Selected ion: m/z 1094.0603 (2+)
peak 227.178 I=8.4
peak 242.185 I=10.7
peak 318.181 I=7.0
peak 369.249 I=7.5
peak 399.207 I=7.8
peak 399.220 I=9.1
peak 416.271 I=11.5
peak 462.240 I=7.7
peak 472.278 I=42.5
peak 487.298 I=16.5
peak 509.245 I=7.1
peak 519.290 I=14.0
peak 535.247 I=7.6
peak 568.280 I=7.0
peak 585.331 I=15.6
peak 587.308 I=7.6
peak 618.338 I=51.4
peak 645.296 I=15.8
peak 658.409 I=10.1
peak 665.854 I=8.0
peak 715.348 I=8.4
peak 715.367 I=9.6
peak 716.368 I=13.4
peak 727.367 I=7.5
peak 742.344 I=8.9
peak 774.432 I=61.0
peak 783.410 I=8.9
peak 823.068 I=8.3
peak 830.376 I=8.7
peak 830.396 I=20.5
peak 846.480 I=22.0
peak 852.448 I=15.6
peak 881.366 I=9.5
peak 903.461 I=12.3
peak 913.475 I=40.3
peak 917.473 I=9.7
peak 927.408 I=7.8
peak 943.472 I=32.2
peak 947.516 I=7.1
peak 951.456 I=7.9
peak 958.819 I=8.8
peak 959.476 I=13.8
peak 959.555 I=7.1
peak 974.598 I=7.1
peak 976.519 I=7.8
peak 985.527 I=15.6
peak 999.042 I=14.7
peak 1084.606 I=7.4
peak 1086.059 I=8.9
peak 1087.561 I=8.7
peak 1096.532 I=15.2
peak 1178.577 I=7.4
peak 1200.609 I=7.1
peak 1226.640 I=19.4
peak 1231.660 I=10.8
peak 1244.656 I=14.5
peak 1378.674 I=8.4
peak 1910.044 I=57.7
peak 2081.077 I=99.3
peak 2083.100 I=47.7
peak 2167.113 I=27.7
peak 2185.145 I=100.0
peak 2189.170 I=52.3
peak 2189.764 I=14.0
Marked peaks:
- 487.298: y4
- 618.338: y5
- 774.432: y7
- 1244.656: y12
- 959.476: y18²⁺
- 399.220: b3
- 587.308: b5
- 715.367: b6
- 830.396: b7
- 943.472: b8
- 1226.640: y12-H2O
- 1096.532: b10-H2O
- 242.185: a2
First choice: [+57.0215]-VIESTQDLGNDLAGVMALQR
Posterior probability: 40%
Not ruled out: none

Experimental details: Origin (species): Mus musculus. Recorded for this sample: material: bone marrow myeloma cells; treatment: immunoprecipitation with anti-YBX1 antibody; extract: YBX1 immunoprecipitate, in-gel trypsin digest. The proteins underwent trypsin digestion. Peptides were fragmented with CID and the spectra were recorded on Q Exactive HF.